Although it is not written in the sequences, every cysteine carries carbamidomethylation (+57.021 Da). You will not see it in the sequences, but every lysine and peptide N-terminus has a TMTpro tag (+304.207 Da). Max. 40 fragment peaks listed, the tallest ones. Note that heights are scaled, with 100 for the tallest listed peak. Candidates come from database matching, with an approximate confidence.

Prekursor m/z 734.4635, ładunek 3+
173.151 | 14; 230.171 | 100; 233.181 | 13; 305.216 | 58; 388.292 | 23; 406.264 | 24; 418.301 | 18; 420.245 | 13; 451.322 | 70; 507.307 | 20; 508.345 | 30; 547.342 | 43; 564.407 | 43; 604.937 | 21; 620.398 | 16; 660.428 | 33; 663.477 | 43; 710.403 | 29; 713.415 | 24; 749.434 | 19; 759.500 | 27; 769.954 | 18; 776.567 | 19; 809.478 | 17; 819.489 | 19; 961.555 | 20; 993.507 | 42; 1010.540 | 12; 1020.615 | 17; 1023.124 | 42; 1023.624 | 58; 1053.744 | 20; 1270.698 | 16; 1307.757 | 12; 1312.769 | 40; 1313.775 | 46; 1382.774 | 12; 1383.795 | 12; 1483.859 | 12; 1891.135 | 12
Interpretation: TTIEEDKIVLK
P(correct): 0.99
PTMs: only the fixed ones
Calculated monoisotopic mass: 2200.3500 Da
Mass error: +8.5 ppm
Intensity explained: 37%
Protein match: Actin-histidine N-methyltransferase (Setd3, Q91WC0)
Position in protein: 443-453
Marked peaks: 451.32 [y1] | 564.41 [y2] | 663.48 [y3] | 776.57 [y4] | 604.94 [y5 2+] | 406.26 [b1] | 620.40 [b3] | 749.43 [b4] | 993.51 [b6] | 713.42 [b7 2+] | 769.95 [b8 2+] | 819.49 [b9 2+] | 305.22 [whole tag]

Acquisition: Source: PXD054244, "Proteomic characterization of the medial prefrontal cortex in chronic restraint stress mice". This sample is of Mus musculus origin. Sample details: material: medial prefrontal cortex. The protease here was trypsin. Instrument = Orbitrap Fusion Lumos.